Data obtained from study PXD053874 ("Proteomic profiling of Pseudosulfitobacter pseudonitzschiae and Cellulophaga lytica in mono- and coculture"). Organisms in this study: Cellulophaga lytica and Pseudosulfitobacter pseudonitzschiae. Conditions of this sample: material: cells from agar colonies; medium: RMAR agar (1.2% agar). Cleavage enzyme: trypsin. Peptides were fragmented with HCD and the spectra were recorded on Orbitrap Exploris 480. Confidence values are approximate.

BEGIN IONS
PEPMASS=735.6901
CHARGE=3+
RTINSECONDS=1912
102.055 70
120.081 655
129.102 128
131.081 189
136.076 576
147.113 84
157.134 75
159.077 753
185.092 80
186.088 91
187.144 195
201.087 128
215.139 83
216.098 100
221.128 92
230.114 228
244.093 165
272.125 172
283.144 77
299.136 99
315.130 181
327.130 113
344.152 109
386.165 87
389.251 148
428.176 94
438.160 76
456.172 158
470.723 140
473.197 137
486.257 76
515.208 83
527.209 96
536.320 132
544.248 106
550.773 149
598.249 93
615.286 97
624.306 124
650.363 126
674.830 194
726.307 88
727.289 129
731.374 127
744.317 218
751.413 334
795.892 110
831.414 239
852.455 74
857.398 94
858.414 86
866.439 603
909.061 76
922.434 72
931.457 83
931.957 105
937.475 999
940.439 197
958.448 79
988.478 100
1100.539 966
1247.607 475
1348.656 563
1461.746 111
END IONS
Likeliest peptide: TGANEAAEITFYADTNFGGKK [99%]
Mods: none
Formula: C97H145N25O34
Theoretical neutral mass: 2204.0386 Da
Precursor error: +4.5 ppm
Cleavages seen: 17 of 20
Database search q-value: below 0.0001
Source protein: Asparagine synthetase B (Celly_2289, F0RGB8)
Observed mass: 2204.048 Da
Peak labels: {"102.055": "imm. E", "120.081": "imm. F", "129.102": "y1-H2O", "131.081": "a2", "136.076": "imm. Y", "147.113": "y1", "159.077": "b2", "186.088": "int. AN", "187.144": "int. IT-CO", "201.087": "int. EA", "215.139": "int. IT", "216.098": "int. TN", "230.114": "b3", "244.093": "int. NE", "272.125": "int. EAA", "315.130": "int. ANE", "327.130": "b4-NH3", "386.165": "int. ANEA", "389.251": "y4", "456.172": "b5-NH3", "473.197": "b5", "527.209": "b6-NH3", "536.320": "y5", "550.773": "y10++", "598.249": "b7-NH3", "624.306": "y11++", "650.363": "y6", "674.830": "y12++", "726.307": "b8-H2O", "727.289": "b8-NH3", "731.374": "y13++", "744.317": "b8", "751.413": "y7", "795.892": "y14++", "831.414": "y15++", "857.398": "b9", "858.414": "y16-NH3++", "866.439": "y8", "931.457": "y17++", "931.957": "y17++ 13C", "937.475": "y9", "940.439": "b10-H2O", "958.448": "b10", "988.478": "y18++", "1100.539": "y10", "1247.607": "y11", "1348.656": "y12", "1461.746": "y13"}